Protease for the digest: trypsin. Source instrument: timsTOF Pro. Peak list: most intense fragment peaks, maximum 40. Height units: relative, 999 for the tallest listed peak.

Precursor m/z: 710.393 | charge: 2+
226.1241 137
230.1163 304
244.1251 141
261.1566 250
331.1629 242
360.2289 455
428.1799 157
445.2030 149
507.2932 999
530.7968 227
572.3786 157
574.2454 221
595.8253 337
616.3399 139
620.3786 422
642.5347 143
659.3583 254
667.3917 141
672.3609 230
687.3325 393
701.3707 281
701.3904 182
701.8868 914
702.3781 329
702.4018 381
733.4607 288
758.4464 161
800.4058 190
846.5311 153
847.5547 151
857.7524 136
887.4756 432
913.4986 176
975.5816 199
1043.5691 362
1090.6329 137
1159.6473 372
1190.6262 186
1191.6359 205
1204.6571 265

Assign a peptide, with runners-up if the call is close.
* SKDNELLLFVNK - confident

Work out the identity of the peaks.
y2 261.1566, y3 360.2289, y4 507.2932, y5 620.3786, y6 733.4607, y7 846.5311, y8 975.5816, y10 1204.6571, b3 331.1629, b4 445.2030, b5 574.2454, b6 687.3325, b7 800.4058, b8 913.4986, b9++ 530.7968, b10 1159.6473, y2-NH3 244.1251, b4-NH3 428.1799, precursor-H2O++ 701.3904, precursor-NH3++ 701.8868

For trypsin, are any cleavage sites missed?
Missed cleavage count: 1; located after K2.

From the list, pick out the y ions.
y2, y3, y4, y5, y6, y7, y8 and y10.